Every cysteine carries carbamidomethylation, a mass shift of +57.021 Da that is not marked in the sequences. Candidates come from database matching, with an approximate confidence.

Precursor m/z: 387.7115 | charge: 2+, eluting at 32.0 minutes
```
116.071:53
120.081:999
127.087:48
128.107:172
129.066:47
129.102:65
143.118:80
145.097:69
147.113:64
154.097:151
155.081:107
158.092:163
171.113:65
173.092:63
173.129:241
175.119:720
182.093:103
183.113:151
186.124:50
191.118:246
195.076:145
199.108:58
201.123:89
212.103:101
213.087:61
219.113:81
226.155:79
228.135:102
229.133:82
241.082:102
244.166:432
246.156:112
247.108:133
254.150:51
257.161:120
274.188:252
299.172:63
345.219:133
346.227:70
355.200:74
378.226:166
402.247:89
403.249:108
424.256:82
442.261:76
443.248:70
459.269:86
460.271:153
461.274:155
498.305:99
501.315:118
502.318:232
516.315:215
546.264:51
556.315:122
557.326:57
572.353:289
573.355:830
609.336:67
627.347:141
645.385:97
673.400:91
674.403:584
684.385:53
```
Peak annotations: [(147.113, "y1 +K"), (244.166, "y2 +P"), (442.261, "y4 +PT"), (556.315, "y5 +N"), (627.347, "y6 +A"), (219.113, "b2 +FA"), (129.102, "y1-H2O"), (226.155, "y2-H2O"), (424.256, "y4-H2O"), (609.336, "y6-H2O"), (191.118, "a2"), (120.081, "immonium F")]
Hits:
1. FANPTPK (confidence 99%)
Monoisotopic mass: 773.4072 Da
Precursor mass error: +1.6 ppm
Share of listed intensity explained: 24%
Backbone bonds with an ion: 5 of 6
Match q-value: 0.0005
From protein: Amidophosphoribosyltransferase (purF, P9WHQ7)
Protein positions: 268-274
Measured neutral mass: 773.408 Da

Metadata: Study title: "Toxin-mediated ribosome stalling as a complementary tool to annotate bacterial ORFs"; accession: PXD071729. The sample derives from Mycobacterium tuberculosis H37Rv. Digestion of the proteins employed trypsin. Acquisition was done on Orbitrap Eclipse.